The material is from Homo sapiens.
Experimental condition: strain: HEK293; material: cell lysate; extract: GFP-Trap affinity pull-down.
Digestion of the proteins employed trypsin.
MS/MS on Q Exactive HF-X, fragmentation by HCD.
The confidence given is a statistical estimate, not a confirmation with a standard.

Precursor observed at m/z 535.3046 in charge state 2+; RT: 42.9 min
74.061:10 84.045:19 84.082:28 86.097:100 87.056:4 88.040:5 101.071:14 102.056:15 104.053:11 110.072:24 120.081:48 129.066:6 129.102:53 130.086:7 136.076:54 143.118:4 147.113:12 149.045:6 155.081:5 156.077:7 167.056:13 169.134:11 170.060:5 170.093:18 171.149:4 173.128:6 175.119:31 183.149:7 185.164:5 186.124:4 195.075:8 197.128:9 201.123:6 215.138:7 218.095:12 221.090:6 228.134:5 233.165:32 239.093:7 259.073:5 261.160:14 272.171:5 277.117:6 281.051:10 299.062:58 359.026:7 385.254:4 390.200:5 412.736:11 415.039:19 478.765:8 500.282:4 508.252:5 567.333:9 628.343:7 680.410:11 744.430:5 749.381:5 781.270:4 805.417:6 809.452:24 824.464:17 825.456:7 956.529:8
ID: LFELYTKR
ID confidence: 0.98
Elemental formula: C51H80N12O13
Monoisotopic mass: 1068.5968 Da
Precursor mass error: -2.0 ppm
Bonds covered: 5 of 7
Source protein: Putative E3 ubiquitin-protein ligase UBR7 (UBR7, Q8N806)
Taxon: Homo sapiens
Explained peaks: y1 175.119, y4 567.333, y5 680.410, y6 809.452, y7 956.529, y7^2 478.765, b2 261.160, b3 390.200, b6-H2O 749.381, a2 233.165, T immonium 74.061, E-H2O immonium 84.045, K-NH3 immonium 84.082, L/I immonium 86.097, E immonium 102.056, F immonium 120.081, Y immonium 136.076